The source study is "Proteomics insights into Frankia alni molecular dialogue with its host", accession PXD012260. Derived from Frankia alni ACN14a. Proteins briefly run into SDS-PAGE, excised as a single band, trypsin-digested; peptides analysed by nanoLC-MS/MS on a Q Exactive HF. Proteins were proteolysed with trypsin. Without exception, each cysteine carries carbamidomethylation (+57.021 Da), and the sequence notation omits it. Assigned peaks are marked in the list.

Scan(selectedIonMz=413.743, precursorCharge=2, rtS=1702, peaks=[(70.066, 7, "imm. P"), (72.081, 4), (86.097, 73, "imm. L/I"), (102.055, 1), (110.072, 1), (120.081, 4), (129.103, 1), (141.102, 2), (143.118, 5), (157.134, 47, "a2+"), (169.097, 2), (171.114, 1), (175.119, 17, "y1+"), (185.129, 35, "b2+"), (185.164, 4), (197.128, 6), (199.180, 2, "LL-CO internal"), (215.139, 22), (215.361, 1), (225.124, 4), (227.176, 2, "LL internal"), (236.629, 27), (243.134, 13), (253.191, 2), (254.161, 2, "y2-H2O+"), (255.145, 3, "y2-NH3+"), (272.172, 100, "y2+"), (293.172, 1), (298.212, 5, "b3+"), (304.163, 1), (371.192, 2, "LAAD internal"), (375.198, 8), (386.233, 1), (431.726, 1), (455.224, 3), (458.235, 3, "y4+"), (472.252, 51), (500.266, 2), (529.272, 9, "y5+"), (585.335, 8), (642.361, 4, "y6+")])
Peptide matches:
#1 ALLAADPR (confidence 99%)
Modifications: none
Elemental formula: C36H63N11O11
Monoisotopic mass: 825.4709 Da
Matched intensity: 63%
Cleavages seen: 5 of 7
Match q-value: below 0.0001
Organism: Frankia alni
Residues whose order the peaks leave open: A1-L2, A5-D6